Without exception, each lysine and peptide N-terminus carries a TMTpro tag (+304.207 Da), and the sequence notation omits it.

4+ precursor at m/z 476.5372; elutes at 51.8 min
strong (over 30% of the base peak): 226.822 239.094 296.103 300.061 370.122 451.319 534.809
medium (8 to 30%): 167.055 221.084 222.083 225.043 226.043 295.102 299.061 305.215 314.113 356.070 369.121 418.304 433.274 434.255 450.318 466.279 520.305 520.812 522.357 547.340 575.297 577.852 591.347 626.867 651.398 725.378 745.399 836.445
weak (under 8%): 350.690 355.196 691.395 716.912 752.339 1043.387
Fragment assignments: 451.319 is y1 +K | 522.357 is y2 +A | 651.398 is y3 +E | 434.255 is b1 +E | 547.340 is b2 +I | 466.279 is b5(2+) +IDR | 534.809 is b6(2+) +H | 591.347 is b7(2+) +L | 626.867 is b8(2+) +A | 691.395 is b9(2+) +E | 305.215 is cleaved tag
Best hit: EIIDRHLAEAK (very high)
Molecular formula: C72[13C]14H145N19[15N]4O24
Precursor mass error: +0.7 ppm
Species: Bdellovibrio bacteriovorus
Order not shown by the fragments: I3-R5

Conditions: Sample from Bdellovibrio bacteriovorus HD100. Experimental condition: strain: HD100 and K-12 MG1655; material: cell pellet; genotype: wild type; medium: Ca/HEPES buffer. Digested with trypsin. The data come from Orbitrap Fusion Lumos.